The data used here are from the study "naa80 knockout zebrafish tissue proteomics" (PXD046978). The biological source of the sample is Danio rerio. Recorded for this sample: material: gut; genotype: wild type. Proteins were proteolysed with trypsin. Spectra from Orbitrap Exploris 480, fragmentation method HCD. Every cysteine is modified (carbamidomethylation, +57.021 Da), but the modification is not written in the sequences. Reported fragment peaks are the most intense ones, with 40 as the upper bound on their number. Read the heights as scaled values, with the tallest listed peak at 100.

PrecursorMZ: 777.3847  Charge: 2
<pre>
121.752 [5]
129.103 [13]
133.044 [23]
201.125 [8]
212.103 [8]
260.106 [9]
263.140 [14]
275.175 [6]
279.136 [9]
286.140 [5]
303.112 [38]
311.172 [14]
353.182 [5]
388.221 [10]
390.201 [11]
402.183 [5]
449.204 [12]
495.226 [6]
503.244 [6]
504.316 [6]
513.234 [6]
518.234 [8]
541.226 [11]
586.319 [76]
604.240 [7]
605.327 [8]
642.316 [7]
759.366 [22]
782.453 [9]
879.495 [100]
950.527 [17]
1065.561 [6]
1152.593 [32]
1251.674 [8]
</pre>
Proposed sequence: AACVSDAPPVPVDQK [almost certain]
Modifications: only the fixed ones
Molecular formula: C66H108N18O23S
Explained intensity: 70%
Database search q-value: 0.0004
Protein's organism: Danio rerio
Precursor neutral mass: 1552.755 Da
Termini: one end was not made by the enzyme
Order not shown by the fragments: A1-C3, P9-V10, P11-V12, Q14-K15
Fragment annotation: 129.103 y1-H2O; 133.044 imm. C(cam); 260.106 int(CV); 275.175 y2; 303.112 b3; 390.201 y3; 402.183 b4; 586.319 y5; 604.240 b6; 605.327 int(PPVPVD); 782.453 y7; 879.495 y8; 950.527 y9; 1065.561 y10; 1152.593 y11; 1251.674 y12